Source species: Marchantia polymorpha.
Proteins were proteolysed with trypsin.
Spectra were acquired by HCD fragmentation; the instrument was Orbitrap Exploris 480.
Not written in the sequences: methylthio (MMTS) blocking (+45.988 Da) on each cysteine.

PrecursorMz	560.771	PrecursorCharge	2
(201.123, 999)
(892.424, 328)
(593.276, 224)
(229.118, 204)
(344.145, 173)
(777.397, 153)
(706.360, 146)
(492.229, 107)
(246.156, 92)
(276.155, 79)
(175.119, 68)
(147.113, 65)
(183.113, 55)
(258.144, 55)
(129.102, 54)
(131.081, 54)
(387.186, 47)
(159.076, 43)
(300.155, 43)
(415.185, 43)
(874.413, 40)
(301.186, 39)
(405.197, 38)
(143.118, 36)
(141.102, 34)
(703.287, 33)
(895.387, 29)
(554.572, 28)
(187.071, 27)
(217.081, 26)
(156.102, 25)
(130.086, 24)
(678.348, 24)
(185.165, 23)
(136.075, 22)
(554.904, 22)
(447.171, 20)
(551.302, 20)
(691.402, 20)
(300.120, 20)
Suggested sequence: DLDALTSEEK
Conf.: confident, 99%
Mods: none
Calculated monoisotopic mass: 1119.5295 Da
Explained intensity: 82%
Bond coverage: 8 of 9
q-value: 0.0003
Neutral mass: 1119.527 Da
Order taken from the database: D1-L2
Peak identities: [(129.102, "y1-18"), (130.086, "y1-17"), (147.113, "y1"), (159.076, "DA-28 internal"), (187.071, "DA internal"), (201.123, "a2"), (217.081, "SE internal"), (229.118, "b2"), (258.144, "y2-18"), (276.155, "y2"), (300.155, "LDA internal"), (344.145, "b3"), (387.186, "y3-18"), (405.197, "y3"), (415.185, "b4"), (447.171, "TSEE internal"), (492.229, "y4"), (593.276, "y5"), (706.360, "y6"), (777.397, "y7"), (874.413, "y8-18"), (892.424, "y8")]